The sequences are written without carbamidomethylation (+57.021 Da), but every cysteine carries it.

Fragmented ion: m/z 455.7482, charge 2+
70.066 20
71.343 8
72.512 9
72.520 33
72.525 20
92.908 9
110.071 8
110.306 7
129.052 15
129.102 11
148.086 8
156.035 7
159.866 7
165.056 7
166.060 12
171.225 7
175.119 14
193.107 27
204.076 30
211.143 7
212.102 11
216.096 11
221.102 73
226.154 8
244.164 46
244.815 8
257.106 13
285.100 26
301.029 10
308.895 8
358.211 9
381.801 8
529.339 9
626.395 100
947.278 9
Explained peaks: [(175.12, "y1 +R"), (529.34, "y4 +LIQ"), (626.40, "y5 +P"), (285.10, "b2 +M[Oxidation]H"), (221.10, "b2-CH4SO"), (257.11, "a2"), (70.07, "imm(P)"), (110.07, "imm(H)")]
Leading candidate: M[Oxidation]HPLIQR
Probability correct: 95%
Modifications: oxidation on M1; Intensity explained: 43%

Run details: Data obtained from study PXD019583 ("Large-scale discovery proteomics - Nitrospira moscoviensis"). organism=Nitrospira moscoviensis. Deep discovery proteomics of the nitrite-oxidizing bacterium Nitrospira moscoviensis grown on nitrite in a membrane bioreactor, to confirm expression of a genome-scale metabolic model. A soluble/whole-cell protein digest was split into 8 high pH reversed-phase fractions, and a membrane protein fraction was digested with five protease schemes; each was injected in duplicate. Experimental condition: run type: fraction series; strain: M-1; genome: NZ_CP011801.1; material: cells; medium: NOB mineral salts medium with nitrite; setting: membrane bioreactor, steady state; extract: soluble protein fraction, high pH reversed-phase fractionated; fraction: high pH fraction 5. Proteolytic enzyme: trypsin. The measurements were made on Q Exactive.